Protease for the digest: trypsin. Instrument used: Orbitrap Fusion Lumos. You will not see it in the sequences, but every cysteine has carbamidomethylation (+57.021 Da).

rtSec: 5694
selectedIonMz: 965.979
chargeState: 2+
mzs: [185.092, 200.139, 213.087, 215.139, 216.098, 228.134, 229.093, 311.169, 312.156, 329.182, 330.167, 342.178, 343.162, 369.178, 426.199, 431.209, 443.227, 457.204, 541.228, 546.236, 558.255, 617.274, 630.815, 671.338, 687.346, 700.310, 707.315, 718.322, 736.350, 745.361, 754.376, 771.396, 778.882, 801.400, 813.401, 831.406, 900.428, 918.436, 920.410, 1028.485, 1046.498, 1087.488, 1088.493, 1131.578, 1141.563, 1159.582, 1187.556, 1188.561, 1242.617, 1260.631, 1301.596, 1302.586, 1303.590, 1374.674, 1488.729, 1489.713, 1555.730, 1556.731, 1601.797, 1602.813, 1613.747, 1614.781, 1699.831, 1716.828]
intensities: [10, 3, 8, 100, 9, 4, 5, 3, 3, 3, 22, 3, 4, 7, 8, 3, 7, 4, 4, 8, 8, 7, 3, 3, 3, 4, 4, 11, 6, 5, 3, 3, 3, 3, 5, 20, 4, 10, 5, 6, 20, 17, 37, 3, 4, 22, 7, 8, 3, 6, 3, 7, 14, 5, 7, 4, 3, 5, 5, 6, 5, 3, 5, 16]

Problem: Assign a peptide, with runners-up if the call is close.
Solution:
1) KACADATLSQITNNIDPV [very high]

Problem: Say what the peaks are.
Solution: 215.139: y2 | 330.167: y3 | 671.338: y6 | 200.139: b2 | 431.209: b4 | 546.236: b5 | 617.274: b6 | 718.322: b7 | 831.406: b8 | 918.436: b9 | 1046.498: b10 | 1159.582: b11 | 1260.631: b12 | 630.815: b12^2+ | 1374.674: b13 | 1488.729: b14 | 1601.797: b15 | 801.400: b15^2+ | 1716.828: b16 | 312.156: y3-18 | 754.376: y7-18 | 700.310: b7-18 | 813.401: b8-18 | 900.428: b9-18 | 1028.485: b10-18 | 1141.563: b11-18 | 1242.617: b12-18 | 736.350: b14-17^2+ | 185.092: int(DP-28) | 213.087: int(DP) | 216.098: int(SQ) | 228.134: int(NI) | 229.093: int(NN) | 329.182: int(LSQ) | 342.178: int(NNI) | 343.162: int(NID) | 443.227: int(ITNN) | 457.204: int(NNID) | 1602.813: b15 M+1

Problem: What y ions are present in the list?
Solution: y2, y3 and y6.

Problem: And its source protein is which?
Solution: Guanine nucleotide-binding protein G(I)/G(S)/G(T) subunit beta-1 (GNB1, P62873), residues 23 to 40.

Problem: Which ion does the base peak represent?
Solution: m/z 215.139 is y2: the last 2 residues (PV), charge 1+.